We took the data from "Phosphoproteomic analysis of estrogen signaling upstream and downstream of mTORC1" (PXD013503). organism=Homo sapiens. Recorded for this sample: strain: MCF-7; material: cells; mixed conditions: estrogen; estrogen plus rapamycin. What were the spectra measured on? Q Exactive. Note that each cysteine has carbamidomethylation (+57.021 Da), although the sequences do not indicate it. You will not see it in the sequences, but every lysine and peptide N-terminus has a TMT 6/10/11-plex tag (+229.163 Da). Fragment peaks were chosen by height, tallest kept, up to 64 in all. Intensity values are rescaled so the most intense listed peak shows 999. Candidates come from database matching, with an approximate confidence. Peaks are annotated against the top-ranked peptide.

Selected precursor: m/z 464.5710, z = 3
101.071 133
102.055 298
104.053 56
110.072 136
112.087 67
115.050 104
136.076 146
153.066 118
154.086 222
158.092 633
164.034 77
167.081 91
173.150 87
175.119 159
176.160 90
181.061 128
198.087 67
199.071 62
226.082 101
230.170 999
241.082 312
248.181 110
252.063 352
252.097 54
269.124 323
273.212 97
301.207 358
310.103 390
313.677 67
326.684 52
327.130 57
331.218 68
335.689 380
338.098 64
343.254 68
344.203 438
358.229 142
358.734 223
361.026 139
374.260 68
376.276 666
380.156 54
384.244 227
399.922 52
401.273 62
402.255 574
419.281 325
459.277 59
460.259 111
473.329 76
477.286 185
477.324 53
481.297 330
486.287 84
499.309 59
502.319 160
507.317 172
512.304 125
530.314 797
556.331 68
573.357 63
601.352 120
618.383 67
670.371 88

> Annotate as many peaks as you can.
imm(Q) (101.071); imm(E) (102.055); imm(R-NH3) (112.087); y1-NH3 (158.092); y1 (175.119); whole tag (230.170); y2 (331.218); y3 (459.277); y4-H2O (512.304); y4 (530.314); y5 (601.352)

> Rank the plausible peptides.
* EPGPT(+79.97)AAQRR (99%)

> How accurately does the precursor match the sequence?
The theoretical value, m/z 464.5713, yields a relative error of -0.7 ppm.

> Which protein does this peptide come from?
Osteopetrosis-associated transmembrane protein 1 (OSTM1, Q86WC4), residues 2 to 11.